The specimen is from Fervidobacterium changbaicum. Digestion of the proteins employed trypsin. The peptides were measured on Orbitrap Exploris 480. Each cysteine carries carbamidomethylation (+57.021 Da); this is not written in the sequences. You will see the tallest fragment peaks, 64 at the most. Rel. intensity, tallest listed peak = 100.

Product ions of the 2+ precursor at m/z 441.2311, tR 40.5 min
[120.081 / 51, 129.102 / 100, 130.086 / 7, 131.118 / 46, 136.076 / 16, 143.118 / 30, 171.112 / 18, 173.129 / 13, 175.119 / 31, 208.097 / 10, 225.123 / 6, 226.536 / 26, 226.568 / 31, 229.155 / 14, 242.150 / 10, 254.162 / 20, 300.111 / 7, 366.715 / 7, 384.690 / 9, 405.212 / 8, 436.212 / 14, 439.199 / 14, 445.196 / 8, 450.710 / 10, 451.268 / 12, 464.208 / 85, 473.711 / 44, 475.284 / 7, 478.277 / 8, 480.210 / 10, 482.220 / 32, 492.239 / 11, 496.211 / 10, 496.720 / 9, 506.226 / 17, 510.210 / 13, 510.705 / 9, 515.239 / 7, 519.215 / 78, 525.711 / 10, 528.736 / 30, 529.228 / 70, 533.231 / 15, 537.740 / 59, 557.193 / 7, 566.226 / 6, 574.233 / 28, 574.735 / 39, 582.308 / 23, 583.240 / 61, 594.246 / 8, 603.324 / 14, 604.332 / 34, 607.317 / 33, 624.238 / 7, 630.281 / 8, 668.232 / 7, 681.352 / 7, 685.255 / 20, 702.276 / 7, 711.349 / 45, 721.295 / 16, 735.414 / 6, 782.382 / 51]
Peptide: VAEMYLR [confident, 98%]
Mods: none | Calculated monoisotopic mass: 880.4477 Da | Protein's organism: Fervidobacterium changbaicum | Measured neutral mass: 880.448 Da | Order not shown by the fragments: Y5-L6
Peak assignments:
[120.081 / 51 = n/a, 129.102 / 100 = n/a, 130.086 / 7 = n/a, 131.118 / 46 = n/a, 136.076 / 16 = Imm-Y, 143.118 / 30 = a2, 171.112 / 18 = b2, 173.129 / 13 = n/a, 175.119 / 31 = y1, 208.097 / 10 = n/a, 225.123 / 6 = n/a, 226.536 / 26 = n/a, 226.568 / 31 = n/a, 229.155 / 14 = n/a, 242.150 / 10 = n/a, 254.162 / 20 = n/a, 300.111 / 7 = n/a, 366.715 / 7 = n/a, 384.690 / 9 = n/a, 405.212 / 8 = n/a, 436.212 / 14 = n/a, 439.199 / 14 = n/a, 445.196 / 8 = n/a, 450.710 / 10 = n/a, 451.268 / 12 = y3, 464.208 / 85 = n/a, 473.711 / 44 = n/a, 475.284 / 7 = n/a, 478.277 / 8 = n/a, 480.210 / 10 = n/a, 482.220 / 32 = n/a, 492.239 / 11 = n/a, 496.211 / 10 = n/a, 496.720 / 9 = n/a, 506.226 / 17 = n/a, 510.210 / 13 = n/a, 510.705 / 9 = n/a, 515.239 / 7 = n/a, 519.215 / 78 = n/a, 525.711 / 10 = n/a, 528.736 / 30 = n/a, 529.228 / 70 = n/a, 533.231 / 15 = n/a, 537.740 / 59 = n/a, 557.193 / 7 = n/a, 566.226 / 6 = n/a, 574.233 / 28 = n/a, 574.735 / 39 = n/a, 582.308 / 23 = y4, 583.240 / 61 = n/a, 594.246 / 8 = n/a, 603.324 / 14 = n/a, 604.332 / 34 = n/a, 607.317 / 33 = n/a, 624.238 / 7 = n/a, 630.281 / 8 = n/a, 668.232 / 7 = n/a, 681.352 / 7 = n/a, 685.255 / 20 = n/a, 702.276 / 7 = n/a, 711.349 / 45 = y5, 721.295 / 16 = n/a, 735.414 / 6 = n/a, 782.382 / 51 = y6]